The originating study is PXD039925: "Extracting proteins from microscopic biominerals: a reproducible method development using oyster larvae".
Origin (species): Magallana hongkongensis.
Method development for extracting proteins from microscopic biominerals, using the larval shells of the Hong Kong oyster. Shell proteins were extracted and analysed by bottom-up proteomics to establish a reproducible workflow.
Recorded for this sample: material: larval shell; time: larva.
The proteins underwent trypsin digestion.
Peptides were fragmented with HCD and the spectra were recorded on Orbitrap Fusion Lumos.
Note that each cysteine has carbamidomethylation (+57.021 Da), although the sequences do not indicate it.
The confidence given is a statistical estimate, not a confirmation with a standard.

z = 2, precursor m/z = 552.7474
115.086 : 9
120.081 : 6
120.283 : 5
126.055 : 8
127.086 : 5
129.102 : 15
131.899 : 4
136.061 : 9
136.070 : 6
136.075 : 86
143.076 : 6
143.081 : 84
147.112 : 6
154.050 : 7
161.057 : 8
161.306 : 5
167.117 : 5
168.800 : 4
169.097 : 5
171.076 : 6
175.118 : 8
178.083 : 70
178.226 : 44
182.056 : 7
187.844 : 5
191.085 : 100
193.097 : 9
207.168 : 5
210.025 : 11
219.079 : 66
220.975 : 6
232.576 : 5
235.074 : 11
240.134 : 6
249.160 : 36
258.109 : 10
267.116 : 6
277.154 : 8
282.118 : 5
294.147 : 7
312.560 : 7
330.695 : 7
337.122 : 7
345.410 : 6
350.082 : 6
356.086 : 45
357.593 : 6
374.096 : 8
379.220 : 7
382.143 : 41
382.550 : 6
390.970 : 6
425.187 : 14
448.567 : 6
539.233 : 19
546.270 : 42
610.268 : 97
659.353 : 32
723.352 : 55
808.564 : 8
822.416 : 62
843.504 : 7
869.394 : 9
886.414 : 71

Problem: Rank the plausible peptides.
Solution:
#1 SMYIANMM[Oxidation]K (confidence 0.90)
#2 SMYIANM[Oxidation]MK (confidence 0.10)
Localization is not certain.

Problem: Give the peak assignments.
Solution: 129.102 (y1-H2O), 136.075 (immonium Y), 147.112 (y1), 191.085 (a2), 219.079 (b2), 249.160 (internal YI-CO), 277.154 (internal YI), 294.147 (y2), 382.143 (b3), 425.187 (y3), 539.233 (y4), 546.270 (y5-CH4SO), 610.268 (y5), 659.353 (y6-CH4SO), 723.352 (y6), 822.416 (y7-CH4SO), 869.394 (y7-NH3), 886.414 (y7)

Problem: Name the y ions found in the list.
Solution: y1, y2, y3, y4, y5, y6 and y7.

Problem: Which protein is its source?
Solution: Clip domain-containing protein (A0A8W8L2E2, Magallana gigas), residues 156 to 164; it is shared, with other genes numbering 1.